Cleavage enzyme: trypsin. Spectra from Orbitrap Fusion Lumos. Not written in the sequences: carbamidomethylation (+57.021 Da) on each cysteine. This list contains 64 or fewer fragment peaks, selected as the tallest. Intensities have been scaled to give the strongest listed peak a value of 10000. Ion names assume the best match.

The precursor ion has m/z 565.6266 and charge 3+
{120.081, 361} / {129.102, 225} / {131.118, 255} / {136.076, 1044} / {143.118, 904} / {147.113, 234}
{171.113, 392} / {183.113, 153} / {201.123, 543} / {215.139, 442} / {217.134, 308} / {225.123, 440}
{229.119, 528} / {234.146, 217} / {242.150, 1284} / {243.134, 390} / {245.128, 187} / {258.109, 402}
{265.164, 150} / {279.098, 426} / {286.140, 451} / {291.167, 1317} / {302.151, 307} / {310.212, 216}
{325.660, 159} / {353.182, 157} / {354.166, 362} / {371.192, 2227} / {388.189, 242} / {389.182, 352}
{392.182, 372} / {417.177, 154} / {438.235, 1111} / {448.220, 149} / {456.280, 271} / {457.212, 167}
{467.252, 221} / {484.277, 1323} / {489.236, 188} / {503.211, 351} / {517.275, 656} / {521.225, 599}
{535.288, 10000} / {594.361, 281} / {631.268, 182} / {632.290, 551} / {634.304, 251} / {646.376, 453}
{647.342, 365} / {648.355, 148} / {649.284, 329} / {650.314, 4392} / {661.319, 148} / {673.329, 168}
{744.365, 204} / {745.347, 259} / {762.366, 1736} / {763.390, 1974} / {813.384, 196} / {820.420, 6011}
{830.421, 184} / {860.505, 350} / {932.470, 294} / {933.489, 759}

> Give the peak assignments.
y1 +K = 147.11, y2 +S = 234.15, y3 +G = 291.17, y4 +F = 438.24, y5 +P = 535.29, y6 +D = 650.31, y6^2+ = 325.66, y8 +GI = 820.42, y9^2+ +L = 467.25, b2 +LQ = 242.15, b3 +E = 371.19, b4 +L = 484.28, b5 +Y = 647.34, b6 +D = 762.37, b8 +LG = 932.47, y1-18 = 129.10, y5-18 = 517.28, b2-17 = 225.12, b3-18 = 353.18, b3-17 = 354.17, b6-17 = 745.35, a4 = 456.28, int. LG-28 = 143.12, int. LG = 171.11, int. DL-28 = 201.12, int. EL-28 = 215.14, int. PF-28 = 217.13, int. DL = 229.12, int. EL = 243.13, int. PF = 245.13, int. QE = 258.11, int. YD = 279.10, int. DLG = 286.14, int. PFG = 302.15, int. PFGS = 389.18, int. LYD = 392.18, int. DPFG = 417.18, int. ELYD = 521.23, F immonium = 120.08, Y immonium = 136.08

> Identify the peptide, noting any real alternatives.
#1 LQELYDLGIDPFGSK (confidence 0.99)

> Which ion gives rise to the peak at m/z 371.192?
The signal at m/z 371.192 corresponds to b3, namely the first 3 residues (LQE), charge 1+.